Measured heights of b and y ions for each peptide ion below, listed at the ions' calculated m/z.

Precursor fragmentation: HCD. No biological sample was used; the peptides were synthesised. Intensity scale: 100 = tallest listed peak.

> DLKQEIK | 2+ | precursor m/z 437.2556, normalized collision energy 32
147.113	60	y1
229.118	8	b2
260.197	51	y2
307.661	3	b5²⁺
323.200	29	y5²⁺
357.213	5	b3
379.742	62	y6²⁺
389.239	15	y3
485.272	15	b4
517.298	55	y4
614.314	36	b5
645.393	100	y5
758.477	3	y6

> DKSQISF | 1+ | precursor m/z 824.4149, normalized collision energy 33
166.086	12	y1
244.129	73	b2
253.118	43	y2
331.161	51	b3
366.202	14	y3
459.220	100	b4
494.261	8	y4
572.304	86	b5
581.293	8	y5
659.336	25	b6
709.388	12	y6

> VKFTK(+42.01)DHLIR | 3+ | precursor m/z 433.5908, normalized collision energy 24
175.119	3	y1
228.171	5	b2
269.677	2	y4²⁺
288.203	2	y2
375.239	1	b3
401.287	3	y3
412.243	5	y6²⁺
462.767	16	y7²⁺
536.301	100	y8²⁺
538.346	4	y4
600.348	18	y9²⁺
653.373	4	y5
823.478	3	y6
924.526	1	y7

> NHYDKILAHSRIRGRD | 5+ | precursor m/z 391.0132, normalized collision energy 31
252.109	16	b2
332.853	6	y8³⁺
356.532	26	y9³⁺
394.227	100	y10³⁺
415.172	4	b3
430.246	3	y7²⁺
431.921	31	y11³⁺
474.620	4	y12³⁺
498.776	3	y8²⁺
512.962	3	y13³⁺
530.199	6	b4
534.294	6	y9²⁺
567.317	1	y14³⁺
590.837	4	y10²⁺
658.294	2	b5

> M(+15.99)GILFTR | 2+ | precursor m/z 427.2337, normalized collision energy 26
175.119	5	y1
205.064	19	b2
268.663	3	y4²⁺
276.167	12	y2
318.148	44	b3
423.235	42	y3
431.232	2	b4
536.319	100	y4
649.403	15	y5
706.425	21	y6

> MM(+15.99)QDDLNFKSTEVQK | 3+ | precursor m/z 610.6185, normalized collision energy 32
147.113	46	y1
275.171	29	y2
279.083	56	b2
374.240	25	y3
407.142	7	b3
410.232	15	y7²⁺
483.766	6	y8²⁺
503.282	8	y4
522.169	5	b4
540.788	15	y9²⁺
597.330	30	y10²⁺
604.330	20	y5
637.196	21	b5
654.843	26	y11²⁺
691.362	100	y6
712.357	54	y12²⁺
776.386	80	y13²⁺
819.457	55	y7
849.904	57	y14²⁺
864.323	7	b7
966.525	29	y8
1080.568	25	y9